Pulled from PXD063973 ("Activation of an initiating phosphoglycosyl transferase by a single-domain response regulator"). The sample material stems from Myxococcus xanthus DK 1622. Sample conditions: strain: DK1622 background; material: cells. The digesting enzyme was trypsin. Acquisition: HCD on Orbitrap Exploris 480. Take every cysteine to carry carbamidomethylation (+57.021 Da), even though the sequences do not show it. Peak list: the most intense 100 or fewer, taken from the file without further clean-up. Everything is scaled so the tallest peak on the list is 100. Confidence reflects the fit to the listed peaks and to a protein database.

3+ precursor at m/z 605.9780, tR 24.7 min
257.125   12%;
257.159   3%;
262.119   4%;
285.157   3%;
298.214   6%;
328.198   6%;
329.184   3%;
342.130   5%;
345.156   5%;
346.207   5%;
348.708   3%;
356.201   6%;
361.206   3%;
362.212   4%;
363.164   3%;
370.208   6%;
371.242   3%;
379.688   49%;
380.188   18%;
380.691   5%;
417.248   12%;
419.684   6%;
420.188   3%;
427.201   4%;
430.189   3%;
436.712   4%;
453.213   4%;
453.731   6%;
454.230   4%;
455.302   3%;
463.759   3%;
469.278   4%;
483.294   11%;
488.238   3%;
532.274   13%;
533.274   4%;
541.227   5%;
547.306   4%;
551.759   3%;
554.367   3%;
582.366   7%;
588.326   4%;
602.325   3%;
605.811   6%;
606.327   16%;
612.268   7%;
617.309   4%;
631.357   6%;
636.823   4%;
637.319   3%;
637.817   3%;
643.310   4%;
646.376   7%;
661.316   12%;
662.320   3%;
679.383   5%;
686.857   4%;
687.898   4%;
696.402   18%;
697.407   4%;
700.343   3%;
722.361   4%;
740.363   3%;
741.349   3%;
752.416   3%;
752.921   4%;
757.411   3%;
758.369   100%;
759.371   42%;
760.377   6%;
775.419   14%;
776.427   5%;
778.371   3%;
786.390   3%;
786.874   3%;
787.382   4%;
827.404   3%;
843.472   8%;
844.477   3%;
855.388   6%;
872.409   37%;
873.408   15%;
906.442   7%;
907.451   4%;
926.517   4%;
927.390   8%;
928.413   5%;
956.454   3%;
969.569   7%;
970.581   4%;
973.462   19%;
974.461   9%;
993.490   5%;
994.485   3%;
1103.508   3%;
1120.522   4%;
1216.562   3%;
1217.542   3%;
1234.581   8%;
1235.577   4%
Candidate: LLAGGAVNFTNPEDAQAK - 0.99
Mods: none
Formula: C79H126N22O27
Theoretical neutral mass: 1814.9163 Da
Error: -2.3 ppm
From protein: NifU family protein (MXAN_6021, Q1CZL7)
Taxon: Myxococcus xanthus
Fragment matches: internal AGGA at 257.125, internal NF at 262.119, internal AVN at 285.157, b3 at 298.214, y3-H2O at 328.198, y3-NH3 at 329.184, internal PED at 342.130, internal NFT-H2O at 345.156, y3 at 346.207, internal NFT at 363.164, y7++ at 379.688, y7++ isotope at 380.188, y7++ 2nd isotope at 380.691, y4 at 417.248, y8++ at 436.712, a6 at 455.302, b6 at 483.294, y5 at 532.274, y5 isotope at 533.274, internal PEDAQ at 541.227, y10-H2O++ at 551.759, a7 at 554.367, b7 at 582.366, internal PEDAQA at 612.268, y6-H2O at 643.310, y6 at 661.316, y6 isotope at 662.320, b8-NH3 at 679.383, b8 at 696.402, b8 isotope at 697.407, y14-H2O++ at 722.361, y7-H2O at 740.363, y7-NH3 at 741.349, y7 at 758.369, y7 isotope at 759.371, y7 2nd isotope at 760.377, y16-H2O++ at 786.390, y16-NH3++ at 786.874, y16-NH3++ isotope at 787.382, b9 at 843.472, b9 isotope at 844.477, y8-NH3 at 855.388, y8 at 872.409, y8 isotope at 873.408, b10-H2O at 926.517, y9 at 973.462, y9 isotope at 974.461, y10-NH3 at 1103.508, y10 at 1120.522, y11-H2O at 1216.562, y11-NH3 at 1217.542, y11 at 1234.581, y11 isotope at 1235.577